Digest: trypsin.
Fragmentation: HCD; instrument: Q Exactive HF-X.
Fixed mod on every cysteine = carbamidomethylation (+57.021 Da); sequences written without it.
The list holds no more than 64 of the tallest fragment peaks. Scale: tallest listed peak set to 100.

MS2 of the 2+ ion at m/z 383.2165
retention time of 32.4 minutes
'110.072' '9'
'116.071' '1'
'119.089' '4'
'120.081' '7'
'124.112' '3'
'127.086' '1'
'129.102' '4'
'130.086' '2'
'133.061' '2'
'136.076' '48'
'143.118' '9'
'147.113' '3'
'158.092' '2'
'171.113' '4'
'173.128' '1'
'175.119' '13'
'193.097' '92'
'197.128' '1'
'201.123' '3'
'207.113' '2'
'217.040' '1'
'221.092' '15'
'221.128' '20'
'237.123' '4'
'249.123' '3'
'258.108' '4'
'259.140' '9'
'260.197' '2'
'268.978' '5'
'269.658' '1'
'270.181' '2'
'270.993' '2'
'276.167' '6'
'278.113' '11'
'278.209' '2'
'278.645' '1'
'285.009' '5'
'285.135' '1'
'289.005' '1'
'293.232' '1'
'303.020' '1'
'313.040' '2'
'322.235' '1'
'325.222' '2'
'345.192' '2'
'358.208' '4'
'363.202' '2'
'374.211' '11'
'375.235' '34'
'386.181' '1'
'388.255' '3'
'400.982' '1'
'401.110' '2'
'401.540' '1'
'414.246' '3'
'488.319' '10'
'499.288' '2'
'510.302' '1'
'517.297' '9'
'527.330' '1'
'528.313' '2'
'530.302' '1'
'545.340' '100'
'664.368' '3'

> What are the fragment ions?
imm Y at 136.076, GI-28 internal at 143.118, y1-17 at 158.092, GI internal at 171.113, VT-28 internal at 173.128, y1 at 175.119, a2 at 193.097, VT internal at 201.123, b2 at 221.092, y2-17 at 259.140, GIV internal at 270.181, y2 at 276.167, b3 at 278.113, y3-17 at 358.208, precursor-18^2 at 374.211, y3 at 375.235, y4 at 488.319, y5-18 at 527.330, y5-17 at 528.313, y5 at 545.340

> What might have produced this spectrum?
GYGIVTR
Estimated probability: 98%